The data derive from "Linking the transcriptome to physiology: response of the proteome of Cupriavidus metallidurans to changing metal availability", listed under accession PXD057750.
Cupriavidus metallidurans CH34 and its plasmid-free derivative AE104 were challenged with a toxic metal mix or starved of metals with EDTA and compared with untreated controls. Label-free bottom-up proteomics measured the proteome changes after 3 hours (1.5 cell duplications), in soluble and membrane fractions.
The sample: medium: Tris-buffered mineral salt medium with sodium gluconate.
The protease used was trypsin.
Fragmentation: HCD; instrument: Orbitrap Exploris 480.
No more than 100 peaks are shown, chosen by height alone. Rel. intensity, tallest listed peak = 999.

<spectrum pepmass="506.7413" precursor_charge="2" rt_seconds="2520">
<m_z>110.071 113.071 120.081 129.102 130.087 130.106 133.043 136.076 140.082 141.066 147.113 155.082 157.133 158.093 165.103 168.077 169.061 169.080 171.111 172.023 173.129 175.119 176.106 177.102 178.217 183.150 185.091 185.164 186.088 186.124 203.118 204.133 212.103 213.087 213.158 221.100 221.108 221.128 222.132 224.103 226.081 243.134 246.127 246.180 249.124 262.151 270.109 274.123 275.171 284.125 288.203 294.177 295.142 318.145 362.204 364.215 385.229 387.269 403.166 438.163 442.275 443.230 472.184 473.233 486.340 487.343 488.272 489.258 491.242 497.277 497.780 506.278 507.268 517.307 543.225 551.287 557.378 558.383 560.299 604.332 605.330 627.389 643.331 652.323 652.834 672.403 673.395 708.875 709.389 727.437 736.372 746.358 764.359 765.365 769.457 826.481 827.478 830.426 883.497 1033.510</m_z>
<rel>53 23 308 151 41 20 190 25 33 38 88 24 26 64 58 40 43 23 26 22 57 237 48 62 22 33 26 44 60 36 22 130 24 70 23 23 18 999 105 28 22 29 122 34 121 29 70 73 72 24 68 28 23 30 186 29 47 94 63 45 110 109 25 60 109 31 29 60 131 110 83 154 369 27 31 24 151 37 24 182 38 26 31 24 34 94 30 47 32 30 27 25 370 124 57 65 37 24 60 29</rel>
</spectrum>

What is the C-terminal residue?
Lysine [K].

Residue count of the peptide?
The peptide is 9 residues long.

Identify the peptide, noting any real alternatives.
TFC[+57.0215]LESAGK
Reliability: firm

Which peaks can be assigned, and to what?
a2: 221.128
y7: 764.359
Imm-F: 120.081
Imm-C(cam): 133.043
y4: 362.204
y6: 604.332
y1-H2O: 129.102
y5: 491.242
y2: 204.133
y7 M+1: 765.365
y5++: 246.127
b2: 249.124
a2 M+1: 222.132
y1: 147.113
internal-C[+57.0215]L: 274.123
y3: 275.171
internal-C[+57.0215]LE: 403.166
y5-H2O: 473.233
y1-NH3: 130.087
y2-H2O: 186.124
internal-LE: 243.134
y7-H2O: 746.358
y1-H2O M+1: 130.106
Probably co-isolated: QGGPDAVVLR/2 at m/z 506.28, with y1 175.119, b2 186.088, y2 288.203, y3 387.269, y4 486.340, y5 557.378, y6 672.403, y7 769.457, y8 826.481, y9 883.497